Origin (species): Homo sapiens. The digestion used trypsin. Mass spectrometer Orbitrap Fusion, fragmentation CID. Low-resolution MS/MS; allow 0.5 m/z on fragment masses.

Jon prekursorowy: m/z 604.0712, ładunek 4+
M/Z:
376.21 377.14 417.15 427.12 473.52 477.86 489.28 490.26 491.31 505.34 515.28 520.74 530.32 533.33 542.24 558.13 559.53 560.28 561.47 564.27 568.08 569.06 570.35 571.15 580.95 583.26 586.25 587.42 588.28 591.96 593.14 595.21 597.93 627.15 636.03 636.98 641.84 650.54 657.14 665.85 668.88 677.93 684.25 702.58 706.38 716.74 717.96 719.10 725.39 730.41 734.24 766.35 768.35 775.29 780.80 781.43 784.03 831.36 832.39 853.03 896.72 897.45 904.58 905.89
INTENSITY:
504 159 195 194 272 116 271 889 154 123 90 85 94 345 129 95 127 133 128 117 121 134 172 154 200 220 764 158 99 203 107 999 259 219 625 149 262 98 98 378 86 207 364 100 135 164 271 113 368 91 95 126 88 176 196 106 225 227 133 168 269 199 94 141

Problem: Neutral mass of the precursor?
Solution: First m/z − 1.00728, then × 4: 2412.256 Da.

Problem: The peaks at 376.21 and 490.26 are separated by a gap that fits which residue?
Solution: The observed gap, 114.05, agrees with the residue mass of asparagine (N), 114.04.

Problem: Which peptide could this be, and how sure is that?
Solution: (tmt)-M(ox)TDIM(ox)TEGITIVEDINK(tmt)
Reliability: firm, 99%

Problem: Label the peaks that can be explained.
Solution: y1 = 376.21, y2 = 490.26, y2 isotope = 491.31, y8^2+ = 580.95, y10^2+ = 665.85, b10^2+ = 677.93, b4 = 706.38, b11-H2O^2+ = 725.39, y11^2+ = 730.41, b12^2+ = 784.03, b14^2+ = 905.89

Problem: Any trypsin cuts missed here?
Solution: It has none.